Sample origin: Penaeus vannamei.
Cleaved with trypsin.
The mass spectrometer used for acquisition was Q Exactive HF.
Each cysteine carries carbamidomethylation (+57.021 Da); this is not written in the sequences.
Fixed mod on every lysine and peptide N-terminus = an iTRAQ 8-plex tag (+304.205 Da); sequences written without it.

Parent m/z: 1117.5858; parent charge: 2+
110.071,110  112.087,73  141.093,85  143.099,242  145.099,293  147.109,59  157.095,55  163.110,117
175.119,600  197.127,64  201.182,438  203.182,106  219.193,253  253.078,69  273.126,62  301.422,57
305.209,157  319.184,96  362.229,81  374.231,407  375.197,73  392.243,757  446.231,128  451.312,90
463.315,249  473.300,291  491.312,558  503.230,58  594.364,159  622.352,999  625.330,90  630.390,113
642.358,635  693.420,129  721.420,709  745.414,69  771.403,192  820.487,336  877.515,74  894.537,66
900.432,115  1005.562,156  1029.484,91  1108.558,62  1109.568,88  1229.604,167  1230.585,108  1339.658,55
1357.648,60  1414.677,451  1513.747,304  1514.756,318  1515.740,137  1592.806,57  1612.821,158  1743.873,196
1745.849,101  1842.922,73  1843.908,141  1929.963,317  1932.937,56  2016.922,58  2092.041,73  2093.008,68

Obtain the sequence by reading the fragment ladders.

The neutral mass calculated from the precursor m/z 1117.5858 and charge 2+ is 2233.157 Da.

In the y series, reading runs from the C-terminus and begins at water plus a proton (19.018):
y1 175.119: +156.101 = R
y3 375.197: +200.078 = possibly A + E (order not shown)
y4 446.231: +71.034 = A
y6 642.358: +196.127 = possibly P + V (order not shown)
y7 771.403: +129.045 = E
y8 900.432: +129.029 = E
y9 1029.484: +129.052 = E
y11 1229.604: +200.120 = possibly L/I + S, or T + V (order not shown)
y12 1357.648: +128.044 = Q
y13 1414.677: +57.029 = G
y14 1513.747: +99.070 = V
y15 1612.821: +99.074 = V
y16 1743.873: +131.052 = M
y17 1842.922: +99.049 = V
What is left from the last y ion to MH+: 391.24 = S with the terminal +304.21

b ions read from the N-terminal end; the starting point is a proton (1.007):
b1 392.243: +391.236 = S with the terminal +304.21
b2 491.312: +99.069 = V
b3 622.352: +131.040 = M
b4 721.420: +99.068 = V
b5 820.487: +99.067 = V
b6 877.515: +57.028 = G
b7 1005.562: +128.047 = Q
b ion 1592.806: +587.244 = an open gap

These steps get as far as SVMVVGQ{200.120}EEE{196.127}A{200.078}R, leaving the gaps open.

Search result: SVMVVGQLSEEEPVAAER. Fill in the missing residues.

200.120: LS, 200.116 by calculation
196.127: PV, 196.121 by calculation
200.078: AE, 200.080 by calculation
The peptide's calculated mass is 2233.157 Da.

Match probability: 99%
Marked peaks:
ion	m/z
b3	622.35
b1	392.24
b4	721.42
y6	642.36
y1	175.12
b2	491.31
y13	1414.68
b5	820.49
y14+i	1514.76
y14	1513.75
b2-H2O	473.30
a2	463.32
y16	1743.87
y7	771.40
y11	1229.60
a3	594.36
y15	1612.82
b7	1005.56
y4	446.23
y8	900.43
y9	1029.48
y6-NH3	625.33
b6	877.52
Imm-R-NH3	112.09
y17	1842.92
y3	375.20
internal PV	197.13
y12	1357.65
b12	1592.81
internal VG	157.10
y12-H2O	1339.66